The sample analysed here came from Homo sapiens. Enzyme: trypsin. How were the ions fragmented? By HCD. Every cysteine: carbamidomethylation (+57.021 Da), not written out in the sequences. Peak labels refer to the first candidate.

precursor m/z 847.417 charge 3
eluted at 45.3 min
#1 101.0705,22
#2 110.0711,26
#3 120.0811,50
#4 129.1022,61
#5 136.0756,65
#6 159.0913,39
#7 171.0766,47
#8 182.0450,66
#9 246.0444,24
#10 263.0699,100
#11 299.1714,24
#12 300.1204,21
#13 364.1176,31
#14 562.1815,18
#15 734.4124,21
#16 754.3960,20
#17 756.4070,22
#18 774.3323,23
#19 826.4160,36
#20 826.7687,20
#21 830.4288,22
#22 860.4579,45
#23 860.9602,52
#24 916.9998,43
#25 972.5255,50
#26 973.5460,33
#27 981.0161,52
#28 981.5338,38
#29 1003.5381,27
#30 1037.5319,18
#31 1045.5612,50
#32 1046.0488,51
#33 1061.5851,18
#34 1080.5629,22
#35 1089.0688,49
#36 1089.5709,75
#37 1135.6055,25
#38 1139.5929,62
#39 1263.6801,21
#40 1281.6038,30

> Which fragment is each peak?
- 734.41: y6
- 972.53: y8 +HT
- 1135.61: y9 +Y
- 1263.68: y10 +K
- 860.46: y14^2
- 917.00: y15^2 +L
- 981.02: y16^2 +Q
- 1045.56: y17^2 +E
- 1089.07: y18^2 +S
- 1139.59: y19^2 +T
- 263.07: b2 +DM[Oxidation]
- 364.12: b3 +T
- 1080.56: y18-17^2
- 300.12: b3-64
- 562.18: b5-18
- 101.07: imm Q
- 110.07: imm H
- 120.08: imm F
- 136.08: imm Y
- 860.96: y14^2 isotope
- 1089.57: y18^2 isotope

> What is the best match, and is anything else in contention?
DM[Oxidation]TSEQLDDILKYHTEIVFAR
Probability: 99%

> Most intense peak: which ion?
The annotation at m/z 263.0699 is b2, which stands for the first 2 residues (DM), charge 1+.

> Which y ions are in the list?
y6, y8, y9, y10, y14, y15, y16, y17, y18 and y19.